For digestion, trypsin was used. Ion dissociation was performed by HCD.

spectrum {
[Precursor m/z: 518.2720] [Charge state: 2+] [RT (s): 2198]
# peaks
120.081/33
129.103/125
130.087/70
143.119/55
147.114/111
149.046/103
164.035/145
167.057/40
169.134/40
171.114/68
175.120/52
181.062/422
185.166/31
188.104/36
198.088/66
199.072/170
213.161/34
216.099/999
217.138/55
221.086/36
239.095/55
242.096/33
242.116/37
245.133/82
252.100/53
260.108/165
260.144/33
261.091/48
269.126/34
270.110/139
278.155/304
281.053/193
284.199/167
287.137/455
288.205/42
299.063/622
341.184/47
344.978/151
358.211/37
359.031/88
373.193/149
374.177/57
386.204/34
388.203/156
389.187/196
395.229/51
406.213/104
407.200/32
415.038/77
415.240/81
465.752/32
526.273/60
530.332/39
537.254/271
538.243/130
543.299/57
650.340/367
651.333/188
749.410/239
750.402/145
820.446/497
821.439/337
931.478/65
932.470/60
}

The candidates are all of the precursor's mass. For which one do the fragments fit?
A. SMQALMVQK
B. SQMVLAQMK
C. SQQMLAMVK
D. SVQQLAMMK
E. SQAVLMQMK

Answer: E
Count of matched b and y ions: 1 for A, 5 for B, 3 for C, 2 for D and 10 for E.

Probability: 0.99
Fragment annotation: b2 at 216.10, y7 at 820.45, b3 at 287.14, y5 at 650.34, y2 at 278.16, y4 at 537.25, y6 at 749.41, y3-NH3 at 389.19, b2-NH3 at 199.07, int AVL at 284.20, int MQ at 260.11, y3-H2O at 388.20, int LMQ at 373.19, b3-NH3 at 270.11, y1-H2O at 129.10, y1 at 147.11, y3 at 406.21, int LM at 245.13, int AVLM at 415.24, y1-NH3 at 130.09, int AV at 171.11, b2-H2O at 198.09, y8-NH3 at 931.48, int AV-CO at 143.12, int LM-CO at 217.14, a4 at 358.21, a2 at 188.10, int VL at 213.16, b4 at 386.20, y2-H2O at 260.14, int VL-CO at 185.17